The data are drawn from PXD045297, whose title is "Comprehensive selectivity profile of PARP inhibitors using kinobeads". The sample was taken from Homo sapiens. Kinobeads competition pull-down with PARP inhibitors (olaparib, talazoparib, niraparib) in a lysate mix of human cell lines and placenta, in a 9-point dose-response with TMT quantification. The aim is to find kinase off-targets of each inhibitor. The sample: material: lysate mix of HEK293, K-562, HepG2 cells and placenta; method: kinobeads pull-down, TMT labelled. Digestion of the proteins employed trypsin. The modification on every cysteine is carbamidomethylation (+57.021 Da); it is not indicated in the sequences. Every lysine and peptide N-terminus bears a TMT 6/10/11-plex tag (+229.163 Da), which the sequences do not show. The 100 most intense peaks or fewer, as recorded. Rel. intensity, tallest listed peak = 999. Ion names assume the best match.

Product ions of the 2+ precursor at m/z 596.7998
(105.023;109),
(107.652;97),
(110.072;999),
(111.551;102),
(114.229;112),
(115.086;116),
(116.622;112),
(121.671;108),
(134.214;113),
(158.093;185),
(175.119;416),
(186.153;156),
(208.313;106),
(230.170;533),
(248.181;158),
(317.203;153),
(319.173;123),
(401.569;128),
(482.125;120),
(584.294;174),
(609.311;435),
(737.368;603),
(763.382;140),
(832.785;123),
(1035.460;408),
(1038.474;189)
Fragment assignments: 175.119 is y1 | 319.173 is y3 | 584.294 is y5 | 317.203 is b1 | 609.311 is b3 | 737.368 is b4 | 158.093 is y1-NH3 | 110.072 is imm. H | 230.170 is whole tag
Suggested sequence: SYEQHGSR
How sure: near certain
Next best: -
Calculated monoisotopic mass: 1191.5835 Da
Matched intensity: 60%
Cleavages seen: 5 of 7
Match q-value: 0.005
Taxon: Homo sapiens
Measured neutral mass: 1191.585 Da
Peptide ends: one end was not made by the enzyme
Residues the ladder does not order: Y2-E3, G6-S7